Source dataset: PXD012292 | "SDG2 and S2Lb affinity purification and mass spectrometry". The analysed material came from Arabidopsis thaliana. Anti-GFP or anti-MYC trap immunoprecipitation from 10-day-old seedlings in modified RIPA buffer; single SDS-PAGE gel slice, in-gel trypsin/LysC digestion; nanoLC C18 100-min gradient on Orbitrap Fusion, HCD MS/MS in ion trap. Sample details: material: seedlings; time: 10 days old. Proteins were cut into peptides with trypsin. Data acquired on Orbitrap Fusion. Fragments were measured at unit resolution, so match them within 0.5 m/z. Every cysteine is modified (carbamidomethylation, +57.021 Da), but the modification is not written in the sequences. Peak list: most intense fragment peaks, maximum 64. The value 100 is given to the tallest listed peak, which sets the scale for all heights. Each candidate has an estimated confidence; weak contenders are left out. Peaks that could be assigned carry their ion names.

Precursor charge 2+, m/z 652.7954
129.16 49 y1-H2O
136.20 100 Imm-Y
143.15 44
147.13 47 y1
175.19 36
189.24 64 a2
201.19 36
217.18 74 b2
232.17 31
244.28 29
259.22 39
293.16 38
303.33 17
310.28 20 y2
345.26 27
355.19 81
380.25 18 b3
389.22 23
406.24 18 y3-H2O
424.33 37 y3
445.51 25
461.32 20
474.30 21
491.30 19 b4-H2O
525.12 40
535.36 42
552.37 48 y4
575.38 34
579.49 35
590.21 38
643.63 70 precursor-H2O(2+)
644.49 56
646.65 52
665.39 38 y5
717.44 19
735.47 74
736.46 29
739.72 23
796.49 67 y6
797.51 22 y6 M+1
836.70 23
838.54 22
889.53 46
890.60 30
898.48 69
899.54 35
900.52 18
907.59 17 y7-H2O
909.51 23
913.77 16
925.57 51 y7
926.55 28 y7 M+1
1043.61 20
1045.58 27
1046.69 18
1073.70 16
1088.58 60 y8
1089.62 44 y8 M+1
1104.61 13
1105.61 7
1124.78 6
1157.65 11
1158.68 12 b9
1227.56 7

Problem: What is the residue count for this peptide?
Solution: The peptide is 10 residues long.

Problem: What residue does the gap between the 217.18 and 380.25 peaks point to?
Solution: The step is 163.07; tyrosine (Y) has residue mass 163.06 and matches it.

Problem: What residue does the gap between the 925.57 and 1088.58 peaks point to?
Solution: The step is 163.01; tyrosine (Y) has residue mass 163.06 and matches it.

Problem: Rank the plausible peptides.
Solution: SEYEMIQNYK (99%)

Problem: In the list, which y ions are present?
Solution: y1, y2, y3, y4, y5, y6, y7 and y8.

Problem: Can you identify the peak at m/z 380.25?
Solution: m/z 380.25 represents b3, namely the first 3 residues (SEY), charge 1+.